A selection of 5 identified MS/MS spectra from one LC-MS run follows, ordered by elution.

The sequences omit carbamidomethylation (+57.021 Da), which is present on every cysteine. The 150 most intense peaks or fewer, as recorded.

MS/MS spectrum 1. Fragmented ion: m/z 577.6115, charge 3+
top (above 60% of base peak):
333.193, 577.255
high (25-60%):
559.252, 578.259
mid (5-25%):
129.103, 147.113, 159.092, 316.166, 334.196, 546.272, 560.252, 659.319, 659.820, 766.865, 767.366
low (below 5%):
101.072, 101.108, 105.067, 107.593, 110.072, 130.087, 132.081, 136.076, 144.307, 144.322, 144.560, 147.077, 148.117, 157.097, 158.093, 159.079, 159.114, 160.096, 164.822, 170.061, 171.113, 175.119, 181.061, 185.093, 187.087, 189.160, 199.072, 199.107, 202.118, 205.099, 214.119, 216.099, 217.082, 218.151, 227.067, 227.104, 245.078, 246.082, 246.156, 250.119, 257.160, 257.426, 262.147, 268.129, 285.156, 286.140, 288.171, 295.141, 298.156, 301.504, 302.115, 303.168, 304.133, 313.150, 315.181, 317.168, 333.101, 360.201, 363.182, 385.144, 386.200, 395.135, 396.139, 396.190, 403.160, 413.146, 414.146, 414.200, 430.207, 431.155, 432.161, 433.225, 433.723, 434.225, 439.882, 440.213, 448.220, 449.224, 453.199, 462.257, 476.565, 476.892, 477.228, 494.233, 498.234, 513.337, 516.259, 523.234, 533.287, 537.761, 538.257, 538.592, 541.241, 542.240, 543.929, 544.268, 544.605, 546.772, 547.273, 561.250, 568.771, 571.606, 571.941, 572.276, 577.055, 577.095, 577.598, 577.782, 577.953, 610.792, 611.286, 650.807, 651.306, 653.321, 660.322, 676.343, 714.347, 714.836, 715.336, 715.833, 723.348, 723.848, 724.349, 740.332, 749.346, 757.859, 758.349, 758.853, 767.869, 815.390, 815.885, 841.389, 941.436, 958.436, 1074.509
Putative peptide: TPSQPEPEHRPDNAR
Estimated confidence: 99%
Bonds covered: 11 of 14
Observed mass: 1729.813 Da
Order not shown by the fragments: P7-E8, H9-R10, P11-D12
Assignments:
Imm-Q 101.072
Imm-H 110.072
y1-NH3+ 158.093
a2+ 171.113
y1+ 175.119
b2+ 199.107
y2+ 246.156
b3-H2O+ 268.129
b3+ 286.140
internal PSQ-H2O 295.141
internal PSQ 313.150
y3+ 360.201
b4-H2O+ 396.190
b4+ 414.200
y7++ 433.225
y7++ iso1 433.723
y7++ iso2 434.225
internal PEPE 453.199
y9-NH3++ 537.761
y9-NH3++ iso1 538.257
y14+++ 543.929
y14+++ iso1 544.268
y14+++ iso2 544.605
y9++ 546.272
y9++ iso1 546.772
y9++ iso2 547.273
precursor-H2O+++ 571.606
precursor-NH3+++ 571.941
y5+ 572.276
y10++ 610.792
y11-NH3++ 650.807
y11-NH3++ iso1 651.306
y11++ 659.319
y11++ iso1 659.820
y11++ iso2 660.322
y12-H2O++ 714.347
y12-NH3++ 714.836
y12-NH3++ iso1 715.336
y12-NH3++ iso2 715.833
y12++ 723.348
y12++ iso1 723.848
y12++ iso2 724.349
y13-H2O++ 757.859
y13-NH3++ 758.349
y13-NH3++ iso1 758.853
y13++ 766.865
y13++ iso1 767.366
y13++ iso2 767.869
y14++ 815.390
y14++ iso1 815.885
y9-NH3+ 1074.509

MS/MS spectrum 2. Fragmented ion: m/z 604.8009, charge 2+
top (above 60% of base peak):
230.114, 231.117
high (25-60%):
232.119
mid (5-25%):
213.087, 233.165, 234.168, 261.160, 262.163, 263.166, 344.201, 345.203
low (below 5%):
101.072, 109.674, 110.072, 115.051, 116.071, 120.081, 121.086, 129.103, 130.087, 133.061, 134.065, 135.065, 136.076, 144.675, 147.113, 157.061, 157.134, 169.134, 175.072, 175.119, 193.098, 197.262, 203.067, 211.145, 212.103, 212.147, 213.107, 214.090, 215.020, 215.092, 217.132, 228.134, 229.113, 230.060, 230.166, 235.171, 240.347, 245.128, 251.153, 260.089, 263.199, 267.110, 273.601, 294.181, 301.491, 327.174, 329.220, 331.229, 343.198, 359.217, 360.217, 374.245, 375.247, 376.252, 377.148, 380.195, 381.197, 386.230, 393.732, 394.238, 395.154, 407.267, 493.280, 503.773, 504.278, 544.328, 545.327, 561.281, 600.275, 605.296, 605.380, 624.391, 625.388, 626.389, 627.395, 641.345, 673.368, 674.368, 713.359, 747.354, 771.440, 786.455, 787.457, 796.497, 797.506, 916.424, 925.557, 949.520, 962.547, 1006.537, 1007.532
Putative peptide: SDGYLEHIFK
Estimated confidence: 90%
Bonds covered: 9 of 9
Observed mass: 1207.587 Da
Order not shown by the fragments: none
Assignments:
Imm-H 110.072
Imm-F 120.081
Imm-F iso1 121.086
y1-H2O+ 129.103
y1-NH3+ 130.087
Imm-Y 136.076
y1+ 147.113
a2+ 175.072
b2+ 203.067
b3+ 260.089
y2+ 294.181
y6++ 393.732
y3+ 407.267
y8++ 503.773
y8++ iso1 504.278
y4+ 544.328
y4+ iso1 545.327
y9++ 561.281
y5+ 673.368
y5+ iso1 674.368
y6+ 786.455
y6+ iso1 787.457
y7+ 949.520
y8+ 1006.537
y8+ iso1 1007.532

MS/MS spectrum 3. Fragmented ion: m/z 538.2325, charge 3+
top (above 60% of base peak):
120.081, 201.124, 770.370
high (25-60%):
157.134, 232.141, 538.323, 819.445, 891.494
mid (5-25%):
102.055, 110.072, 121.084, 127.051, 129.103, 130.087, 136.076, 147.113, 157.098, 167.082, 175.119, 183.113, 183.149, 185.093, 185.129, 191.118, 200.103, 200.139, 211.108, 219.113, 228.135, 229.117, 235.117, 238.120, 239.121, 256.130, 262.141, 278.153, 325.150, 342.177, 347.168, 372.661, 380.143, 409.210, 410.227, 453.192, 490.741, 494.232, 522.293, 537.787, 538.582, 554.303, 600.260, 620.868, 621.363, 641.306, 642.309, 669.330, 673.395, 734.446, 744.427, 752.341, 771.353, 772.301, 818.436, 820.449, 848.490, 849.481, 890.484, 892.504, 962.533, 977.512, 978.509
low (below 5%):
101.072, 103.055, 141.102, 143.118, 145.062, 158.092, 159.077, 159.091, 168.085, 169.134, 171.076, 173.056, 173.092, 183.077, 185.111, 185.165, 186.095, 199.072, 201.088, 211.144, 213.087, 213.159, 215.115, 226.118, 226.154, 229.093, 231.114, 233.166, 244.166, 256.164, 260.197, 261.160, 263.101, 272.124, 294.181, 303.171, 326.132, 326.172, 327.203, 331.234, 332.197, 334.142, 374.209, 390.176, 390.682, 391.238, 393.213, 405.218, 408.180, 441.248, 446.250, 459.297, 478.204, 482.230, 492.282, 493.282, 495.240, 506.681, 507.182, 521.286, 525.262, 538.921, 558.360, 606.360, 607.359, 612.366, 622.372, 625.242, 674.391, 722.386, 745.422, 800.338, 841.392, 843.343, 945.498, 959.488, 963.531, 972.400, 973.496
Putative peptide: GDPHAM(+15.99)FAEFFDGR
Estimated confidence: 99%
Bonds covered: 10 of 13
Observed mass: 1611.676 Da
Order not shown by the fragments: G1-D2, P3-A5
Assignments:
Imm-E 102.055
Imm-H 110.072
Imm-F 120.081
Imm-F iso1 121.084
a2+ 145.062
y1-NH3+ 158.092
b2+ 173.056
y1+ 175.119
y2-NH3+ 215.115
y2+ 232.141
y3+ 347.168
internal PHAM(+15.99) 453.192
b5+ 478.204
y4+ 494.232
y4+ iso1 495.240
internal PHAM(+15.99)F 600.260
b6+ 625.242
y5+ 641.306
y5+ iso1 642.309
y6-H2O+ 752.341
b7+ 772.301
y7+ 841.392
b8+ 843.343
b9+ 972.400
Further peaks fit a co-eluting peptide: LNNLVLFDK (2+), giving y1+ 147.113, b2+ 228.135, y2+ 262.141, b3+ 342.177, y3+ 409.210, y4+ 522.293, y5+ 621.363, y6+ 734.446, y7+ 848.490, y8+ 962.533

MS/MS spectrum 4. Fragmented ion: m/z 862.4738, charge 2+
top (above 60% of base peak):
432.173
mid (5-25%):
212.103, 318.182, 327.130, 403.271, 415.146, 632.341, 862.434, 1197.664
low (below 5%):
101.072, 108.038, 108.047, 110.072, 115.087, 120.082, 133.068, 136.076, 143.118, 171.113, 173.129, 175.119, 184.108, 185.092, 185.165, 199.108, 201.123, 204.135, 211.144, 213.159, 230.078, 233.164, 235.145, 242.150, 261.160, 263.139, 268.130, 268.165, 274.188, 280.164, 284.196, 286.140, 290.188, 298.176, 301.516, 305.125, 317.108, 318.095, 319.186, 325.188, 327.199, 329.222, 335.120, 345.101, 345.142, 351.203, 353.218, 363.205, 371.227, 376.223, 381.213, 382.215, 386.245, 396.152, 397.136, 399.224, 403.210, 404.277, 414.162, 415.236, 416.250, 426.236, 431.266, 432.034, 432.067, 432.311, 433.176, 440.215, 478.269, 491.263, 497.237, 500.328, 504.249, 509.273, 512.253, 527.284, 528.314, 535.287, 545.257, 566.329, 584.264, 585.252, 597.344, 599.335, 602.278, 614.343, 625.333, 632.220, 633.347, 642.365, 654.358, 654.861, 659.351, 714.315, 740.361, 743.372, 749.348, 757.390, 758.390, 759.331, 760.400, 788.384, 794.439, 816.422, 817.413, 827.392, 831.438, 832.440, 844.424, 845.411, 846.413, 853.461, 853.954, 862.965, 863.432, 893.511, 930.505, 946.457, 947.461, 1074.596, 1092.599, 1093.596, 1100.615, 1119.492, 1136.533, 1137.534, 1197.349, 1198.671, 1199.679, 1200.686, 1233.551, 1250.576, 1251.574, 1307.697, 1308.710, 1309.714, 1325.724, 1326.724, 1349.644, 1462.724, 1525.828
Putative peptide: TPSIQPGLVAQPPSFGK
Estimated confidence: 90%
Bonds covered: 12 of 16
Observed mass: 1722.933 Da
Order not shown by the fragments: T1-P2, G7-L8, P13-S14, G16-K17
Assignments:
Imm-Q 101.072
Imm-F 120.082
a2+ 171.113
b2+ 199.108
y2+ 204.135
b3-H2O+ 268.130
b3+ 286.140
y3+ 351.203
a4+ 371.227
b4-H2O+ 381.213
b4-H2O+ iso1 382.215
b4+ 399.224
b5-H2O+ 509.273
b5+ 527.284
y5+ 535.287
y12++ 599.335
y6+ 632.341
y6+ iso1 633.347
y13-H2O++ 654.358
y13-H2O++ iso1 654.861
y7-NH3+ 743.372
y7+ 760.400
b8+ 794.439
y8+ 831.438
y8+ iso1 832.440
precursor-H2O++ 853.461
precursor-NH3++ 853.954
b9+ 893.511
y9+ 930.505
b11-H2O+ 1074.596
b11+ 1092.599
b11+ iso1 1093.596
y11+ 1100.615
y12+ 1197.664
y12+ iso1 1198.671
y12+ iso2 1199.679
y12+ iso3 1200.686
y13+ 1325.724
y13+ iso1 1326.724
y15+ 1525.828

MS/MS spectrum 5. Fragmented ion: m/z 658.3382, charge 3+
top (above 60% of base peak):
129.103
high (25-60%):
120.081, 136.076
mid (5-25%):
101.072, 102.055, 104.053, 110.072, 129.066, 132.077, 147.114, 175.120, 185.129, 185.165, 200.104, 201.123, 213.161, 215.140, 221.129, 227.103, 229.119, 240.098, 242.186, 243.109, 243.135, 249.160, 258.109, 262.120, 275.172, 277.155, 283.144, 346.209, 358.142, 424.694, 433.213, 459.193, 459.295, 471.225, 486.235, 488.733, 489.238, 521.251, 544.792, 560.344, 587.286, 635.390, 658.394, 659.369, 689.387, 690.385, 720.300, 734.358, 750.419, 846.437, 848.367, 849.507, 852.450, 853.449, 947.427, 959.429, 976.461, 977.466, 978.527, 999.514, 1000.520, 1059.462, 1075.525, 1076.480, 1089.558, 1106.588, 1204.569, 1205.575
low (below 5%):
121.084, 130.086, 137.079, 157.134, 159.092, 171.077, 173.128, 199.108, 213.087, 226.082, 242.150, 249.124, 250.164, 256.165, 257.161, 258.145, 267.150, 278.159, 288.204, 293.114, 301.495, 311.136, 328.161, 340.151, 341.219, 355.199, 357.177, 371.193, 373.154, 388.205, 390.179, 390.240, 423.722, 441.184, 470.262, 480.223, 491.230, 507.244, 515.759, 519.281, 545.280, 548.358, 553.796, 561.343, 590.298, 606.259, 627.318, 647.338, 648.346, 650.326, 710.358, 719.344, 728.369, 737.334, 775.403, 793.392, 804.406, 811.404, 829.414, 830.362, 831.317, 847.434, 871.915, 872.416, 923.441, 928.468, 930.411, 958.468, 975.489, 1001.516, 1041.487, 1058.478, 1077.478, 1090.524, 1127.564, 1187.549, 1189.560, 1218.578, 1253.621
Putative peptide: LYLEQQAQFYETIAQK
Estimated confidence: 99%
Bonds covered: 14 of 15
Observed mass: 1971.993 Da
Order not shown by the fragments: L1-Y2
Assignments:
Imm-Q 101.072
Imm-E 102.055
Imm-F 120.081
Imm-F iso1 121.084
y1-H2O+ 129.103
y1-NH3+ 130.086
Imm-Y 136.076
Imm-Y iso1 137.079
y1+ 147.114
a2+ 249.160
a2+ iso1 250.164
y2-H2O+ 257.161
y2-NH3+ 258.145
y2+ 275.172
b2+ 277.155
b2+ iso1 278.159
internal QQA 328.161
y3+ 346.209
internal LEQ 371.193
b3+ 390.240
y4+ 459.295
internal YETI 507.244
b4+ 519.281
y5+ 560.344
y5+ iso1 561.343
b5+ 647.338
b5+ iso1 648.346
y6+ 689.387
y6+ iso1 690.385
b6+ 775.403
b7-NH3+ 829.414
b7+ 846.437
b7+ iso1 847.434
y7+ 852.450
y7+ iso1 853.449
y8+ 999.514
y8+ iso1 1000.520
y8+ iso2 1001.516
y9+ 1127.564

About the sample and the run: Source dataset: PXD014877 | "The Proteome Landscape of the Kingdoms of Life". Conditions of this sample: organism: Gallus gallus; fraction: high-pH fraction 7. Proteins were subjected to digestion with trypsin. Tandem mass spectra were obtained on Q Exactive by means of HCD fragmentation.